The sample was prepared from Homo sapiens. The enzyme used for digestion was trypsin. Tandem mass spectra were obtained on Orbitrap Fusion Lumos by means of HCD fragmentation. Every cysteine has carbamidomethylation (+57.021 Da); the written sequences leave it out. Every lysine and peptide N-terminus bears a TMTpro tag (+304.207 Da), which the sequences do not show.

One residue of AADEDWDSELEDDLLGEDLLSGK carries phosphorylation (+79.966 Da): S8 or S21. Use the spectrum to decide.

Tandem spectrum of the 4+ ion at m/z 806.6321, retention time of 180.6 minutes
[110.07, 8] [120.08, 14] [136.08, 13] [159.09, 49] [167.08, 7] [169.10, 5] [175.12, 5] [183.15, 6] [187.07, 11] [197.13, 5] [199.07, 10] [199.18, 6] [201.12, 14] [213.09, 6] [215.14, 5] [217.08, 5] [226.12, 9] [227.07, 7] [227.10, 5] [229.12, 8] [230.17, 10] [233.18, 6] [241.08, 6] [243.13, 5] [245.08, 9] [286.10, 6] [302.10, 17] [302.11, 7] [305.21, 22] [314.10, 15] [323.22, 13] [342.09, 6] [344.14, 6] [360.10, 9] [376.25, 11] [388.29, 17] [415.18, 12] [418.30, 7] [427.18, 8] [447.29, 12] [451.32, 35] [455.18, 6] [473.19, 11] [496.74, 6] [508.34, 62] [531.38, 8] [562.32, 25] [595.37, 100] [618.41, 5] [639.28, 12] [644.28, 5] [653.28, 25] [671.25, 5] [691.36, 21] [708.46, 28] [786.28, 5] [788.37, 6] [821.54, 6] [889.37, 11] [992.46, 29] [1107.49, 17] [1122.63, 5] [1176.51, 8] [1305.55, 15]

A fit to y(3) at 595.37, y(4) at 708.46 and y(5) at 821.54 is obtained with S8 and not with S21. The modification resides on S8; written in full, AADEDWDS[Phospho]ELEDDLLGEDLLSGK.

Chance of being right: 99%
Marked peaks:
- y(1), 451.32
- y(2), 508.34
- y(3), 595.37
- y(4), 708.46
- y(5), 821.54
- y(8), 1122.63
- b(1), 376.25
- b(2), 447.29
- b(3), 562.32
- b(4), 691.36
- b(6), 992.46
- b(7), 1107.49
- b(5)-H2O, 788.37
- b(8)-H3PO4, 1176.51
- b(9)-H3PO4, 1305.55
- int. AD, 187.07
- int. LS, 201.12
- int. EL-CO, 215.14
- int. DE-CO, 217.08
- int. DE-H2O, 227.07
- int. DL, 229.12
- int. EL, 243.13
- int. DE, 245.08
- int. GED, 302.10
- int. DW, 302.11
- int. DED-H2O, 342.09
- int. DDL, 344.14
- int. DED, 360.10
- int. LGED, 415.18
- int. LEDD, 473.19
- imm. W, 159.09
- intact tag, 305.21